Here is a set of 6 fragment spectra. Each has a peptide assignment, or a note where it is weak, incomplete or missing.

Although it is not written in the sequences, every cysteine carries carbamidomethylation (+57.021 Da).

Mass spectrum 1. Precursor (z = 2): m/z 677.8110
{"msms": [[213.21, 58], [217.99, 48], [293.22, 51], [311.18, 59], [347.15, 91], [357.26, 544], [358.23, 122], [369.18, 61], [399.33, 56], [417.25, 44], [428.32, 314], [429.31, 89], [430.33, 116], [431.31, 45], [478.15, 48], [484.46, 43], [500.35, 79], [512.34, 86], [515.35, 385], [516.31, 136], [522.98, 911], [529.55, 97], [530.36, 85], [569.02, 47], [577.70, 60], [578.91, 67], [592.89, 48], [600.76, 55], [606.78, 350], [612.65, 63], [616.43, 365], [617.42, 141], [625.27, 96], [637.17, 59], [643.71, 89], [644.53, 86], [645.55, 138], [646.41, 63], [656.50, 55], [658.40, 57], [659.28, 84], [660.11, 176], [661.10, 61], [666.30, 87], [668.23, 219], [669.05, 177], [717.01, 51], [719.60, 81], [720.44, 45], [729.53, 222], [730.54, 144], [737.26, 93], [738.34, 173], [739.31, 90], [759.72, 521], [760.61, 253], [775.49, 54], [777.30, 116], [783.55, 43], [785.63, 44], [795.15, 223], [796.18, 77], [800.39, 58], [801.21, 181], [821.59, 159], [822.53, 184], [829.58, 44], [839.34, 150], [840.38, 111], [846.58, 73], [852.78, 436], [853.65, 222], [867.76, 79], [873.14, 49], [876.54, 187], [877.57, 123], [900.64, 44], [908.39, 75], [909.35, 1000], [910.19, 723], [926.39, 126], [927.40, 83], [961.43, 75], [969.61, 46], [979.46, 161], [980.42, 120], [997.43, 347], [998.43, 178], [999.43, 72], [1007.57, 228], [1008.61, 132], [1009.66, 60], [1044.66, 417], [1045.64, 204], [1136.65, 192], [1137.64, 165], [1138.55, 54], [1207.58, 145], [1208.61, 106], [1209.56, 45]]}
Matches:
* GCEMM[Oxidation]LTSAPIK at M+1 (98%)
Source protein: Uncharacterized protein (CHLRE_16g695050v5, A0A2K3CS97)
Fragment matches: y3 = 357.26, y4 = 428.32, y5 = 515.35, y6 = 616.43, y7 = 729.53, y8 = 876.54, y9 = 1007.57, y10 = 1136.65, y10++ = 569.02, b2 = 217.99, b3 = 347.15, b4 = 478.15, b5 = 625.27, b6 = 738.34, b7 = 839.34, b8 = 926.39, b9 = 997.43, b11 = 1207.58, b8-H2O = 908.39, b9-H2O = 979.46, parent-H2O++ = 668.23, y3 isotope = 358.23, y4 isotope = 429.31, y5 isotope = 516.31, y6 isotope = 617.42, b6 isotope = 739.31, y8 isotope = 877.57, b8 isotope = 927.40, b9-H2O isotope = 980.42, b9 isotope = 998.43, y9 isotope = 1008.61, y10 isotope = 1137.64, b11 isotope = 1208.61

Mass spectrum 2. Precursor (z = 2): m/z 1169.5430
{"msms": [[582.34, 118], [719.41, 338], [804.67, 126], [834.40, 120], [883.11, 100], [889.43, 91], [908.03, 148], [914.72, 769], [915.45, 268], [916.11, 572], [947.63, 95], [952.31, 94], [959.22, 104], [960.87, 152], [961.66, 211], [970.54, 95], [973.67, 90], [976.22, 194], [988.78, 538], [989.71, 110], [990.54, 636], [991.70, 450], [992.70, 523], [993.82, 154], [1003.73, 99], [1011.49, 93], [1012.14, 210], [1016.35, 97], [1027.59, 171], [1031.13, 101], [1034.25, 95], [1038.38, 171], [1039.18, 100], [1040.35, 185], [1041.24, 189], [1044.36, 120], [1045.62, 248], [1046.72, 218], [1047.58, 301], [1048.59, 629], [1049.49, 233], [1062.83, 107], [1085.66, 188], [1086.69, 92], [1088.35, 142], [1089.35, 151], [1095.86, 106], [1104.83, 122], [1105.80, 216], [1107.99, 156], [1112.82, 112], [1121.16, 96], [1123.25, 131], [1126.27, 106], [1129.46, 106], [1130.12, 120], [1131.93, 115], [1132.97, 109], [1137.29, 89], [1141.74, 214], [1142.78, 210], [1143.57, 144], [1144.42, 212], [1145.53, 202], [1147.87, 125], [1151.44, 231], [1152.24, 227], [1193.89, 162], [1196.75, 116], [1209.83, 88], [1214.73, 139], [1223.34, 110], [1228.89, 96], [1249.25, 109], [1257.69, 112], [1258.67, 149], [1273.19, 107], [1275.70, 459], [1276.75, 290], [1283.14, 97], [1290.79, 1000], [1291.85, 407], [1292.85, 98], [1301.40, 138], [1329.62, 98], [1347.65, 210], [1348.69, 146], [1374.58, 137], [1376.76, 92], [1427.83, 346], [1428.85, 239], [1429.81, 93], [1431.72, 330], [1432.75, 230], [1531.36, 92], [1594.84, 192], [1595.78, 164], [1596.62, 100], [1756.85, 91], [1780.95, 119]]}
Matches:
* IMAAGNGQYGVLGDGVDHSYNAK at M+1 (99%)
Source protein: Regulator of chromosome condensation (CHLRE_17g742200v5, A8JEA7)
Fragment matches: y5 = 582.34, y6 = 719.41, y7 = 834.40, y9 = 990.54, y12 = 1275.70, y13 = 1374.58, y14 = 1431.72, y15 = 1594.84, y18++ = 947.63, y19++ = 976.22, y20++ = 1011.49, y22++ = 1112.82, b14 = 1347.65, y8-H2O = 915.45, y12-H2O = 1257.69, y12-NH3 = 1258.67, b9-NH3 = 889.43, b13-H2O = 1214.73, b14-H2O = 1329.62, y9 isotope = 991.70, y12 isotope = 1276.75, b14 isotope = 1348.69, y14 isotope = 1432.75, y15 isotope = 1595.78

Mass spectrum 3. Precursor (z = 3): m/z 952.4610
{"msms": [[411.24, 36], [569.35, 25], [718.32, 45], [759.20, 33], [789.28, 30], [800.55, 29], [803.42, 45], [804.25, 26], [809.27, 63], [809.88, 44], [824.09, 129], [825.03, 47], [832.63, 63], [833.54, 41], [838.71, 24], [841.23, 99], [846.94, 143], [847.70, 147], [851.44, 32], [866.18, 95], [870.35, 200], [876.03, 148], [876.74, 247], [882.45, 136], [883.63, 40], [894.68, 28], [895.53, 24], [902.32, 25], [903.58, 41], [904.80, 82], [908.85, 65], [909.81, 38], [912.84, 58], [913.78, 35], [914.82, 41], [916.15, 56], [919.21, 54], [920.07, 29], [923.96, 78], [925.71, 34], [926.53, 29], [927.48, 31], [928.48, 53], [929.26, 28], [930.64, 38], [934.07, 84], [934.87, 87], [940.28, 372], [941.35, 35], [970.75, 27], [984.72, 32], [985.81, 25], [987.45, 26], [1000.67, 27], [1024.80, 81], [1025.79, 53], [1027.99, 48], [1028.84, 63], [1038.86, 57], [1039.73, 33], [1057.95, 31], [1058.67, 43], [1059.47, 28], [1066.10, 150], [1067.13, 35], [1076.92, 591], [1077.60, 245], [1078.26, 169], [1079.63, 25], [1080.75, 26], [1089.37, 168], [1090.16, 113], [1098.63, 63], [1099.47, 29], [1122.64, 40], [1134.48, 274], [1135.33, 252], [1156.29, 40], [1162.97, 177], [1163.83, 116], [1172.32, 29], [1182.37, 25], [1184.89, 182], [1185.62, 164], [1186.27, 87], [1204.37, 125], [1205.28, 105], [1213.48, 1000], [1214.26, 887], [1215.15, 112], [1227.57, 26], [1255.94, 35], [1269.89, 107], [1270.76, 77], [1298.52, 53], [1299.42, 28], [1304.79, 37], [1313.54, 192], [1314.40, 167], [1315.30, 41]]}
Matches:
* EVSIGTDPYEVFGDADWALM[Oxidation]IGAKPR at M+2 (85%)
Fragment matches: y16++ = 882.45, y19++ = 1076.92, y20++ = 1134.48, y21++ = 1184.89, y22++ = 1213.48, y23++ = 1269.89, y23+++ = 846.94, y24++ = 1313.54, y24+++ = 876.03, b4-H2O = 411.24

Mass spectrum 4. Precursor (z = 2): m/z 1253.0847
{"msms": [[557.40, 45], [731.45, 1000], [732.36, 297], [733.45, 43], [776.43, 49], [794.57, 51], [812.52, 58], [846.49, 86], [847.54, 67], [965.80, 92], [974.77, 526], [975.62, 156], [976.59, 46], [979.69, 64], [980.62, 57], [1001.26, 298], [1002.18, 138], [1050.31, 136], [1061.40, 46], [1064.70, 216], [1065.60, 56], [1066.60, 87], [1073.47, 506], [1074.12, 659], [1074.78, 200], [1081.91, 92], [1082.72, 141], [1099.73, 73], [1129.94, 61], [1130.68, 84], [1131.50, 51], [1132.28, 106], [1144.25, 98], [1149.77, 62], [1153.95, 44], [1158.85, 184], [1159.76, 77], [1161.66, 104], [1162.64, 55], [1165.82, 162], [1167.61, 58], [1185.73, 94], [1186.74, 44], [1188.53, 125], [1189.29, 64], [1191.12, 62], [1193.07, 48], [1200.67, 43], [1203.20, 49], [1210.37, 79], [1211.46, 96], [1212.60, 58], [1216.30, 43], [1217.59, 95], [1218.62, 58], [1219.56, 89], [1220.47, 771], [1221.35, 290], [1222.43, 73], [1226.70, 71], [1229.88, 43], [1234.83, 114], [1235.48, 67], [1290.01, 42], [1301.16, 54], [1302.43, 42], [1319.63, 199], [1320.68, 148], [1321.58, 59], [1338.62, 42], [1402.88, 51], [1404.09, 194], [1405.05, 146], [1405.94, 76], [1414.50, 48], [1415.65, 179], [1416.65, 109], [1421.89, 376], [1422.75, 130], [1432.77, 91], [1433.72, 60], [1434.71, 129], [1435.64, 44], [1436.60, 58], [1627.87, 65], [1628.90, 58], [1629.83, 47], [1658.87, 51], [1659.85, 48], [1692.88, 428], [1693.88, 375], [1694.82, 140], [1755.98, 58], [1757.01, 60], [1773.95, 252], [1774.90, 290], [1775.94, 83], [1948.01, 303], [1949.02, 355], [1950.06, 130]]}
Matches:
* TSGLPTPGTPYIASWEDPGCELR at M+1 (99%)
Source protein: Uncharacterized protein (CHLRE_03g163050v5, A0A2K3DWJ1)
Fragment matches: y6 = 731.45, y7 = 846.49, y9 = 1161.66, y11 = 1319.63, y12 = 1432.77, y14 = 1692.88, y17 = 1948.01, y17++ = 974.77, y19++ = 1073.47, y21++ = 1158.85, b6 = 557.40, b9 = 812.52, b12 = 1185.73, b16 = 1658.87, b17 = 1773.95, y12-NH3 = 1415.65, y19-H2O++ = 1064.70, b9-H2O = 794.57, b12-H2O = 1167.61, b17-H2O = 1755.98, y6 isotope = 732.36, y9 isotope = 1162.64, b12 isotope = 1186.74, y11 isotope = 1320.68, y12-NH3 isotope = 1416.65, y12 isotope = 1433.72, b16 isotope = 1659.85, y14 isotope = 1693.88, b17-H2O isotope = 1757.01, b17 isotope = 1774.90, y17 isotope = 1949.02

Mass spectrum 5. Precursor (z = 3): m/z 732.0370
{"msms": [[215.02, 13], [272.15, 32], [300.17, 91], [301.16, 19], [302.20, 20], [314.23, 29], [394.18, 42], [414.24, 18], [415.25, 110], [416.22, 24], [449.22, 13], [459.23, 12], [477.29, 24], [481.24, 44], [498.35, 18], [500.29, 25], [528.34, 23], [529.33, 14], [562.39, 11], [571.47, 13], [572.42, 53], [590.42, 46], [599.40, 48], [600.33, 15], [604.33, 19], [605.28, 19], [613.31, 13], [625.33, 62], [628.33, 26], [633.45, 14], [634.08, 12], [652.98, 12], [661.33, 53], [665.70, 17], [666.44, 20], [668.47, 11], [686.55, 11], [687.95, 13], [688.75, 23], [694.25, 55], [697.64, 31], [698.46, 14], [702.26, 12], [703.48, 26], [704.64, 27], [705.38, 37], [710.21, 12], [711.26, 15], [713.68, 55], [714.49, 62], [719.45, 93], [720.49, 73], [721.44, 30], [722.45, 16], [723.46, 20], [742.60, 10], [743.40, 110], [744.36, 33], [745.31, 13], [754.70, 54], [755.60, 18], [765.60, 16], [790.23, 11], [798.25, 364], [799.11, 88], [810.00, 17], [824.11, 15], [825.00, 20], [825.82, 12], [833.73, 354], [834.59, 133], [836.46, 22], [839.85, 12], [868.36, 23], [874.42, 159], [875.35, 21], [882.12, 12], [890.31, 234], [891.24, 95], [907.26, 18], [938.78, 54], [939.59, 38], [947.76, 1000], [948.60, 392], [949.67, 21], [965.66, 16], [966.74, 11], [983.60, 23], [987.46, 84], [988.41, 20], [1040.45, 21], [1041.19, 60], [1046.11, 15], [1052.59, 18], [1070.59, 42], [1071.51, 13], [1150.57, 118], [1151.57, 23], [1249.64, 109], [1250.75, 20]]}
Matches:
* LWDLASNQAVQVAMHDAPVK at M+1 (80%)
* LWDLASN[Deamidated]QAVQVAMHDAPVK (10%)
Deamidation and a 13C precursor both add about 1 Da.
Source protein: Uncharacterized protein (CHLRE_06g278097v5, A8J980)
Fragment matches, taking the likeliest candidate: y6 = 666.44, y8 = 868.36, y13++ = 697.64, y15++ = 798.25, y16++ = 833.73, y18++ = 947.76, y19++ = 1040.45, b2 = 300.17, b3 = 415.25, b4 = 528.34, b5 = 599.40, a2 = 272.15, y17++ or b16++ = 890.31, b3 isotope = 416.22, b5 isotope = 600.33

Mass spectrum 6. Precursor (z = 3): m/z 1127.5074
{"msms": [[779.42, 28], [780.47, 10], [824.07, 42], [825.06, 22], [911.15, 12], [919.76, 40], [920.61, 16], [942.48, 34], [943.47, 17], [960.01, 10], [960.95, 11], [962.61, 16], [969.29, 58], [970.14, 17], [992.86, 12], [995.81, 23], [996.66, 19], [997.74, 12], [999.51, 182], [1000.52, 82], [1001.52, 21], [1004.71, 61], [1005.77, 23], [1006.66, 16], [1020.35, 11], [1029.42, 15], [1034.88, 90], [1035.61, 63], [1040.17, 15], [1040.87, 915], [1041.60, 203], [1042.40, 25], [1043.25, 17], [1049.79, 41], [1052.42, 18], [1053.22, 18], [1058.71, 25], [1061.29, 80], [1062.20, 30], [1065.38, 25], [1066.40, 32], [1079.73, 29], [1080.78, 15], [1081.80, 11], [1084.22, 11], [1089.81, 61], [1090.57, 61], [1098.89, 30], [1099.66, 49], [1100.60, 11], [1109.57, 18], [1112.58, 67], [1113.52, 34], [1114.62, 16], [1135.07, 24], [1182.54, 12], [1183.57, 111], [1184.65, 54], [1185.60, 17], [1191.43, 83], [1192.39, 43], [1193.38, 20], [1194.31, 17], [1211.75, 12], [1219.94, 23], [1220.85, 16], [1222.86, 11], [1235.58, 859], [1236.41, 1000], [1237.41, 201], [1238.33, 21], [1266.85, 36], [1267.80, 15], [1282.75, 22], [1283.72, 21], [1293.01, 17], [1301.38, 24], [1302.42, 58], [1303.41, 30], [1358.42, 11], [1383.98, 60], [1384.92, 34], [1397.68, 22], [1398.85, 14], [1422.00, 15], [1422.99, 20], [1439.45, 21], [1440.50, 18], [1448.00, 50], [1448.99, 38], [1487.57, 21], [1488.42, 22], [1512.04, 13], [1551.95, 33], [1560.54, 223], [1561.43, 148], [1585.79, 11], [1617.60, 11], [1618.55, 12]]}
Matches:
* IFPQQYAFNLFSHN[Deamidated]SGMDVALGYNEEEMK (70%)
* IFPQQYAFN[Deamidated]LFSHNSGMDVALGYNEEEMK (15%)
The peaks do not settle the modification site.
Source protein: aspartate-semialdehyde dehydrogenase (CHLRE_09g389689v5, A8J173)
Fragment matches, taking the likeliest candidate: y6 = 779.42, y7 = 942.48, y8 = 999.51, y9 = 1112.58, y10 = 1183.57, y11 = 1282.75, y12 = 1397.68, y27++ = 1560.54, y27+++ = 1040.87, b19++ = 1099.66, b20++ = 1135.07, b21++ = 1191.43, y6 isotope = 780.47, y7 isotope = 943.47, y8 isotope = 1000.52, y9 isotope = 1113.52, y10 isotope = 1184.65, y11 isotope = 1283.72, y12 isotope = 1398.85

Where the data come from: The sample comes from Chlamydomonas reinhardtii. Experimental condition: run type: fraction series; strain: UTEX 2337 (cell wall-less); material: whole cells; extract: nuclear extract (CelLytic PN kit); method: size exclusion fractionation (BioSep-SEC-s4000), Orbitrap Fusion; fraction: 34. Proteolytic enzyme: trypsin. The fragment scans are low resolution (about ±0.5 m/z).